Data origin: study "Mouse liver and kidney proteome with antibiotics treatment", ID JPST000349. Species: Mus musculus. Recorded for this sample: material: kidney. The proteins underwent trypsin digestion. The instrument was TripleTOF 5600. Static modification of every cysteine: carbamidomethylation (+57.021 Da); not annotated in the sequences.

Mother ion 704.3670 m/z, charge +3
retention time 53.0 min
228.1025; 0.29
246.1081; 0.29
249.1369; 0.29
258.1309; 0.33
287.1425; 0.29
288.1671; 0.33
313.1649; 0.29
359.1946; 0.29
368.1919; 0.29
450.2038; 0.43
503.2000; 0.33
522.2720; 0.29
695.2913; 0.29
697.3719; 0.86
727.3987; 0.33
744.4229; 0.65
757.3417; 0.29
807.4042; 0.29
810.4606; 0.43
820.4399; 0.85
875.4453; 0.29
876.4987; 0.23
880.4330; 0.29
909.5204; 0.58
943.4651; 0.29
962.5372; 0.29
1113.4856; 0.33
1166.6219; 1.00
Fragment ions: [(697.3719, "y6"), (810.4606, "y7"), (909.5204, "y8"), (1166.6219, "y10"), (246.1081, "b3"), (359.1946, "b4"), (962.5372, "y9-H2O")]
Candidates:
#1 STGLLESEQWAVIHTVGQR (confidence 90%)
Modifications: none
Formula: C92H147N27O30
Error: -0.7 ppm
Explained intensity: 34%
Bonds covered: 6 of 18
Measured neutral mass: 2110.079 Da
Residues whose order the peaks leave open: S1-G3, L5-Q9, W10-A11, H14-R19